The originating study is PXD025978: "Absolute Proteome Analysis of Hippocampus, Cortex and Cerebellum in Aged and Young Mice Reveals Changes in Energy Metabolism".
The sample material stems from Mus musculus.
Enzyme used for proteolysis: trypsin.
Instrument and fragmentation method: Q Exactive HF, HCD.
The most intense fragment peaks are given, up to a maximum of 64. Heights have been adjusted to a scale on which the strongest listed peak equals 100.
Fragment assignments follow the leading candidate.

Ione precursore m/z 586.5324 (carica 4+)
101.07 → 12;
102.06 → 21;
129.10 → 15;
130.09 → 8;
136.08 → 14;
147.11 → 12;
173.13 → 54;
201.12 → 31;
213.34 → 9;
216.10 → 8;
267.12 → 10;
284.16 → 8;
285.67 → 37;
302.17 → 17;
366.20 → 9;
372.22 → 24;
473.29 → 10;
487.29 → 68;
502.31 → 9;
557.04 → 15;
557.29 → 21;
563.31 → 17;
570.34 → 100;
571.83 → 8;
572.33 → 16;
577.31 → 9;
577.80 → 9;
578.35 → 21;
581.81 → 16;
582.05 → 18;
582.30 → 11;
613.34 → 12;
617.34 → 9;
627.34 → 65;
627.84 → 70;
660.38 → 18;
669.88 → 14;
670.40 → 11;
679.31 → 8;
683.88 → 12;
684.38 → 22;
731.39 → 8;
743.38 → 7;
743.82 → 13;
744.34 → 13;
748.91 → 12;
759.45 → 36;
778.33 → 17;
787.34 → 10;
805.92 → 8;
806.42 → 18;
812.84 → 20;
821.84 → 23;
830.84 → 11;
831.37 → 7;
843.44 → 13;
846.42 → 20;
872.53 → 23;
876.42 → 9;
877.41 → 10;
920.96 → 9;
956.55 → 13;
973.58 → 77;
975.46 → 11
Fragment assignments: 101.07 -> Imm-Q, 102.06 -> Imm-E, 216.10 -> b2, 285.67 -> y5²⁺, 473.29 -> y4, 570.34 -> y5, 679.31 -> b14²⁺, 743.82 -> b15²⁺, 778.33 -> b16-H2O²⁺, 787.34 -> b16²⁺, 821.84 -> b17-H2O²⁺, 830.84 -> b17²⁺
Putative peptide: NTQGGHSRNSSGSSESSLPNLAR, fairly high
Modifications: none; Elemental formula: C91H151N35O38; Monoisotopic mass: 2342.0959 Da; Share of listed intensity explained: 21%; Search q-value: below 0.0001; Species: Mus musculus; Residues whose order the peaks leave open: N1-T2, Q3-S14, N20-R23
Further peaks fit a co-eluting peptide: TVTIVVRGSNK, 2+, precursor 587.35. Ions: 147.11 -> y1, 201.12 -> b2, 302.17 -> b3, 660.38 -> y6, 759.45 -> y7, 872.53 -> y8, 973.58 -> y9